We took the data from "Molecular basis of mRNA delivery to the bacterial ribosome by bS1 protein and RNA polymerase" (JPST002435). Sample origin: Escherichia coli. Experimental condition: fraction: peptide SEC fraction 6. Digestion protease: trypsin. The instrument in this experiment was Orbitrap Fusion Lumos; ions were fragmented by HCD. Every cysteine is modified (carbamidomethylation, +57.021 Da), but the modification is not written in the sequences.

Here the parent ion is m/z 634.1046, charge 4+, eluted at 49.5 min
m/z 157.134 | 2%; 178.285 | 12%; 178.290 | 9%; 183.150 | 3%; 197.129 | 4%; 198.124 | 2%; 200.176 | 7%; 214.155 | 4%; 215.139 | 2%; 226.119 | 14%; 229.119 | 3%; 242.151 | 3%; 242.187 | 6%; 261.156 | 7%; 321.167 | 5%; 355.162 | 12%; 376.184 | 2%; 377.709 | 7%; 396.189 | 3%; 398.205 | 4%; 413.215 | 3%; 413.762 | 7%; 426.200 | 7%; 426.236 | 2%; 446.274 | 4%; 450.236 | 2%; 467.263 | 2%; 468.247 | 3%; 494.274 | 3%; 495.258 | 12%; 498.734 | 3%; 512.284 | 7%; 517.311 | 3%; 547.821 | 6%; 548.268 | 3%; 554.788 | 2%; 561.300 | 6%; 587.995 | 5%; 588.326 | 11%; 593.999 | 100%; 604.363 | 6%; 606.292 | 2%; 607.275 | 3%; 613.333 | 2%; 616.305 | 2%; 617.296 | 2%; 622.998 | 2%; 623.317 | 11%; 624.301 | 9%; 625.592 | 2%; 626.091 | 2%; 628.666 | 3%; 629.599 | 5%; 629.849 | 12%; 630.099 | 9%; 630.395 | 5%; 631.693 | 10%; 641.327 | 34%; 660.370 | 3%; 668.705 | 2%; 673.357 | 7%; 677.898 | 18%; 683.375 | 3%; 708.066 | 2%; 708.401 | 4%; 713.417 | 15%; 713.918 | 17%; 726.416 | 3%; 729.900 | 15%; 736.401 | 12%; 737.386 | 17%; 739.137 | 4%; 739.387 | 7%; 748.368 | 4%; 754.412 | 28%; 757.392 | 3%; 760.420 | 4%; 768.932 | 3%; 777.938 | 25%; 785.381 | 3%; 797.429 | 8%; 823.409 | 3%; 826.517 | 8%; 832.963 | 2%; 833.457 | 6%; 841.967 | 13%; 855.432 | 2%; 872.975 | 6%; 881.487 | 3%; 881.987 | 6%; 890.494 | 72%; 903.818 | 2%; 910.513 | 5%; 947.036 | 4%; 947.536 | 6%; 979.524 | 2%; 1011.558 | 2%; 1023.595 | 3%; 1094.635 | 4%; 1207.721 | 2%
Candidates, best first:
- QIGNVELPQEAFLAILHVGKDNK	99%
Modifications: none; Formula: C114H185N31O34; Calculated mass: 2532.3700 Da; Backbone bonds with an ion: 18 of 22; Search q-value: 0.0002; Protein: Elongation factor 4 (lepA, P60787); Protein positions: 577-599; Measured neutral mass: 2532.389 Da
Explained peaks:
261.156,y2
376.184,y3
561.300,y5
660.370,y6
797.429,y7
910.513,y8
1023.595,y9
1094.635,y10
547.821,y10(2+)
1207.721,y11
604.363,y11(2+)
677.898,y12(2+)
713.417,y13(2+)
777.938,y14(2+)
841.967,y15(2+)
890.494,y16(2+)
593.999,y16(3+)
947.036,y17(2+)
631.693,y17(3+)
1011.558,y18(2+)
242.151,b2
413.215,b4
512.284,b5
641.327,b6
754.412,b7
979.524,b9
768.932,y14-18(2+)
832.963,y15-18(2+)
881.487,y16-18(2+)
881.987,y16-17(2+)
396.189,b4-17
494.274,b5-18
495.258,b5-17
623.317,b6-18
624.301,b6-17
736.401,b7-18
737.386,b7-17
833.457,b8-18
214.155,a2
613.333,a6
726.416,a7
629.599,precursor-18(4+)
629.849,precursor-17(4+)
198.124,internal PQ-28
226.119,internal PQ
229.119,internal VE
355.162,internal PQE
426.200,internal PQEA
468.247,internal ELPQ
630.099,precursor-17(4+) 13C
713.918,y13(2+) 13C
947.536,y17(2+) 13C